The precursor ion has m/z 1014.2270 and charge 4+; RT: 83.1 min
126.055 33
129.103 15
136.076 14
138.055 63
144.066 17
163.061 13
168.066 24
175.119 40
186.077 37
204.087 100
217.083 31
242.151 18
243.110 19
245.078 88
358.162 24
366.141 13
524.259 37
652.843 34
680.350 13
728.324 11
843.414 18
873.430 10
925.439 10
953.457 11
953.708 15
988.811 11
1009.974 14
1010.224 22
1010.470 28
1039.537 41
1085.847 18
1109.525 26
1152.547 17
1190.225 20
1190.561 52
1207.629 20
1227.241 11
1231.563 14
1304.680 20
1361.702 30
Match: DEIQNQAYQSVSSSHGHGHGVSSHYGPPAPVYGVPHDR
Confidence: 90%
Alternatives: none close
Modified residues: none
Elemental formula: C175H253N55O58
Calculated mass: 4052.8539 Da
Mass error: +6.2 ppm
Cleavages seen: 14 of 37
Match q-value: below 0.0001
Precursor neutral mass: 4052.879 Da
Residues whose order the peaks leave open: D1-E2, N5-Q6, Y8-Q9, S10-Y25, P28-A29, P30-V31, G33-V34, P35-D37
Annotated peaks:
136.08,immonium Y
175.12,y1
217.08,a2
242.15,internal IQ
243.11,internal QN
245.08,b2
358.16,b3
524.26,y4
652.84,y12(2+)
680.35,y6
728.32,b6
843.41,y7
988.81,y29(3+)
1009.97,precursor-NH3(4+)
1010.22,precursor-NH3(4+) isotope
1010.47,precursor-NH3(4+) 2nd isotope
1039.54,y9
1085.85,y31(3+)
1109.53,y32(3+)
1190.23,y34(3+)
1190.56,y34(3+) isotope
1207.63,y11
1304.68,y12
1361.70,y13

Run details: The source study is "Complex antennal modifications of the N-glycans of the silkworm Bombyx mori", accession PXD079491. The sample material stems from Bombyx mori. Conditions of this sample: extract: HILIC glycopeptide enrichment, trypsin in-solution digest. Protease: trypsin. Peptides were fragmented with HCD and the spectra were recorded on Q Exactive HF.